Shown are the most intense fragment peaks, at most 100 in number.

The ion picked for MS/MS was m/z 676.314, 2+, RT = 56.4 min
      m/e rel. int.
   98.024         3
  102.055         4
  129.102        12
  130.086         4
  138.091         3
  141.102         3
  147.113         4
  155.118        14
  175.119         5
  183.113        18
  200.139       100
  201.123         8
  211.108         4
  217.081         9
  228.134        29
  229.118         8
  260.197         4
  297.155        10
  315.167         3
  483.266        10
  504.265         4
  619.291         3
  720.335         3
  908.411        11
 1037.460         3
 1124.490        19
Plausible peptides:
1. NLSESTTDDELK	very high
Monoisotopic mass: 1350.6151 Da
Explained intensity: 85%
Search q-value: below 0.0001
Precursor neutral mass: 1350.613 Da
Order not shown by the fragments: N1-L2, S5-T6, D9-E10
Matched peaks:
102.055,immonium E
129.102,y1-H2O
130.086,y1-NH3
147.113,y1
183.113,int LS-H2O
200.139,a2
201.123,int LS
211.108,b2-NH3
217.081,int SE
228.134,b2
260.197,y2
297.155,b3-H2O
315.167,b3
504.265,y4
619.291,y5
720.335,y6
908.411,y8
1037.460,y9
1124.490,y10

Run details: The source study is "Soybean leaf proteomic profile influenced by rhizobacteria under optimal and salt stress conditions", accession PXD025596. This one is from Glycine max. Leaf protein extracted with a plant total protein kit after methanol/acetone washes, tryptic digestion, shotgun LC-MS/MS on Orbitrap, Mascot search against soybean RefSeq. The proteins had been digested by trypsin. Spectra from Q Exactive HF.